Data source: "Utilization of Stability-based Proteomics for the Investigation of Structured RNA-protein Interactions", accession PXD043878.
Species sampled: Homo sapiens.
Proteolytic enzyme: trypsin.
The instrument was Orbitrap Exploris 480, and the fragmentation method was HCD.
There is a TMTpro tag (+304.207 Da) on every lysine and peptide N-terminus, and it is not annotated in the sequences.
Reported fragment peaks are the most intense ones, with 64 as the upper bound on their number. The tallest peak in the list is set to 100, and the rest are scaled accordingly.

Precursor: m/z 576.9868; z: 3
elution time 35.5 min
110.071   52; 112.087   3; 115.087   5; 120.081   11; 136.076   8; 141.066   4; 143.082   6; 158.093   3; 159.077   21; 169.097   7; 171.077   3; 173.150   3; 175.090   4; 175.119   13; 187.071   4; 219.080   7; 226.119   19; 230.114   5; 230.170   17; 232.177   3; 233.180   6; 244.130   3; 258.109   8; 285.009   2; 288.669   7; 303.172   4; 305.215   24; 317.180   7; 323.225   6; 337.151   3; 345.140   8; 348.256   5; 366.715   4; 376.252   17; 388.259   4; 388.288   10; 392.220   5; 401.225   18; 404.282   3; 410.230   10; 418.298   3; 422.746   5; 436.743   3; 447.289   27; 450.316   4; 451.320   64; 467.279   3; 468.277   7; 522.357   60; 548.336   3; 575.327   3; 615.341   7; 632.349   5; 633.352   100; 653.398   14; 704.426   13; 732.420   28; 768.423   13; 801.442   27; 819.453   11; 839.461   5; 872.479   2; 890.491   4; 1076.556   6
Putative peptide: AAEGVSAADMAK
Assignment confidence: confident, 99%
Species: Homo sapiens; Measured neutral mass: 1727.939 Da
Annotated peaks:
451.32 → y1
522.36 → y2
653.40 → y3
768.42 → y4
839.46 → y5
376.25 → b1
447.29 → b2
633.35 → b4
732.42 → b5
819.45 → b6
890.49 → b7
1076.56 → b9
615.34 → b4-18
801.44 → b6-18
872.48 → b7-18
348.26 → a1
548.34 → a3
704.43 → a5
115.09 → AA-28 internal
141.07 → SA-18 internal
143.08 → AA internal
159.08 → SA internal
187.07 → EG internal
226.12 → GVS-18 internal
230.11 → SAA internal
244.13 → GVS internal
258.11 → AEG internal
345.14 → SAAD internal
305.22 → tag ion